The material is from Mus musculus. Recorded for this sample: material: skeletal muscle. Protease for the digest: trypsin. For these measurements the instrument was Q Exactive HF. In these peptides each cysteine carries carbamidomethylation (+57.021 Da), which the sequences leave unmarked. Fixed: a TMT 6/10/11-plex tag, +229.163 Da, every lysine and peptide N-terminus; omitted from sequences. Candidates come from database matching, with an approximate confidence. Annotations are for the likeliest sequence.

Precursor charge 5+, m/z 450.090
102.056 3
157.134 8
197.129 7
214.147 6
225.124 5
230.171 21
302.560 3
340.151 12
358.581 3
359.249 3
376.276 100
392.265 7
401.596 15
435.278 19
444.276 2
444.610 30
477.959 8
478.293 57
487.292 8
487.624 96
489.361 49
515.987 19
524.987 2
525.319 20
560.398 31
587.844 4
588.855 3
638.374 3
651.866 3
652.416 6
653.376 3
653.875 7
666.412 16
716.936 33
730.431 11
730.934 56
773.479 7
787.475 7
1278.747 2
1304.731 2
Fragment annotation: 376.276 y1 +K; 489.361 y2 +L; 560.398 y3 +A; 358.581 b3+++ +KKE; 401.596 b4+++ +E; 666.412 b5++ +E; 444.610 b5+++; 730.934 b6++ +E; 487.624 b6+++; 787.475 b7++ +L; 525.319 b7+++; 359.249 y1-NH3; 102.056 immonium E; 230.171 whole tag
Proposed sequence: KKEEEELIALK
Confidence: 99%
Monoisotopic mass: 2245.4069 Da | Matched intensity: 64% | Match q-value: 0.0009 | Observed mass: 2245.414 Da | Order taken from the database: K1-E3